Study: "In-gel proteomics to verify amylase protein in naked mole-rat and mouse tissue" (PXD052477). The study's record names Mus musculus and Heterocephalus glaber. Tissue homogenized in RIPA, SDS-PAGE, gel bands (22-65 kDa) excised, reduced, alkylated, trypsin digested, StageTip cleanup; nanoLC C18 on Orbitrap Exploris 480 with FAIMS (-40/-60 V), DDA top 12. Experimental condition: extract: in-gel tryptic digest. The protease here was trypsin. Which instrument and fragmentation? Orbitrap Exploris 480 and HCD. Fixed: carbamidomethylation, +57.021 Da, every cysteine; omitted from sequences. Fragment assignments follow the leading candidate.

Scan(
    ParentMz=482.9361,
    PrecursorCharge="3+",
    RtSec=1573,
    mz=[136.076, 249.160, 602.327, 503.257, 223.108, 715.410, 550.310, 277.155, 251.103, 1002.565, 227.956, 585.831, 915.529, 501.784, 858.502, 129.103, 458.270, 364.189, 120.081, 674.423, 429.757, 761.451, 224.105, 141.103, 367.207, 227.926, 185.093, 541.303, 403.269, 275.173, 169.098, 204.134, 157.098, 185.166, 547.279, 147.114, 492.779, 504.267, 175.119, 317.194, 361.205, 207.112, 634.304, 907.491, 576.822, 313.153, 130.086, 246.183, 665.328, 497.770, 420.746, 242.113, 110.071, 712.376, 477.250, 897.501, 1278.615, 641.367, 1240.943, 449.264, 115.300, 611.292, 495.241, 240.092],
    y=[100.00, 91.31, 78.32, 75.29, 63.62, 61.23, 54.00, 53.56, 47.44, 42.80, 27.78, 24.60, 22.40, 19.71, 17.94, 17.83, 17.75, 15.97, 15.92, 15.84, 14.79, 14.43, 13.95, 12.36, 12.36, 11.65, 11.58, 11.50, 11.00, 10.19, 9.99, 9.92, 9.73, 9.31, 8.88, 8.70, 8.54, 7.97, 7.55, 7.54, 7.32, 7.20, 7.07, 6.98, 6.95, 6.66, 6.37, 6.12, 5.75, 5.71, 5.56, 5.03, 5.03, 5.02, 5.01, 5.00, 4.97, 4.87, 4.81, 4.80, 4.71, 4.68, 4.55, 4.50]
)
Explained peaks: 147.114 [y1], 204.134 [y2], 275.173 [y3], 403.269 [y4], 674.423 [y7], 761.451 [y8], 858.502 [y9], 429.757 [y9^2+], 915.529 [y10], 458.270 [y10^2+], 1002.565 [y11], 501.784 [y11^2+], 550.310 [y12^2+], 367.207 [y12^3+], 585.831 [y13^2+], 277.155 [b2], 129.103 [y1-H2O], 130.086 [y1-NH3], 420.746 [y9-H2O^2+], 449.264 [y10-H2O^2+], 492.779 [y11-H2O^2+], 541.303 [y12-H2O^2+], 576.822 [y13-H2O^2+], 249.160 [a2], 141.103 [int. AP-CO], 157.098 [int. PS-CO], 169.098 [int. AP], 185.093 [int. PS], 224.105 [int. PSG-H2O], 242.113 [int. PSG], 313.153 [int. APSG], 136.076 [imm Y]
Sequence: YLAPSGPSGTLKAGK (secure, 99%)
Chemical formula: C65H107N17O20; Monoisotopic mass: 1445.7878 Da; Error: -0.9 ppm; Measured neutral mass: 1445.786 Da; Order not fixed by the main ion series: Y1-L2, G9-L11